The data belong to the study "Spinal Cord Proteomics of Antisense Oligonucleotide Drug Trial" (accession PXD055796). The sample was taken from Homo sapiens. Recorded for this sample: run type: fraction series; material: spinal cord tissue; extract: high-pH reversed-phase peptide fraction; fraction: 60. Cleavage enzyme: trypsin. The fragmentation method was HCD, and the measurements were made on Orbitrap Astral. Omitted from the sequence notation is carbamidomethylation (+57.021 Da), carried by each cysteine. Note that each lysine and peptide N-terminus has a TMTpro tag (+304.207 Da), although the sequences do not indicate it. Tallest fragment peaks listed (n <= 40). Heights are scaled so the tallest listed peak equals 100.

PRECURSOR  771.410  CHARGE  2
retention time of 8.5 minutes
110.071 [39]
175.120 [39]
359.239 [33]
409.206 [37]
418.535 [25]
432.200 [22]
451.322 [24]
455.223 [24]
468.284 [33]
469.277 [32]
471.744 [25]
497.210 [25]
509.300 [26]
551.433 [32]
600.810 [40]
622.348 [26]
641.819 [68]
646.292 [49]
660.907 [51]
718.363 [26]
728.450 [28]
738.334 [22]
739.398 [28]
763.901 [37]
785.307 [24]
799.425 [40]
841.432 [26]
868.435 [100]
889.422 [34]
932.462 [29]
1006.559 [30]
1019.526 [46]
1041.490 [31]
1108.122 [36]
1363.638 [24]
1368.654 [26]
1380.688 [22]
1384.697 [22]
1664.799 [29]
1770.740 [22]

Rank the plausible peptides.
1) FSAEEISDAIR (99%)

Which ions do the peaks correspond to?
{"y(1)": 175.120, "y(3)": 359.239, "b(4)": 739.398, "b(5)": 868.435, "y(8)": 932.462}

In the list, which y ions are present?
y1, y3 and y8.

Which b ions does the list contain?
b4 and b5.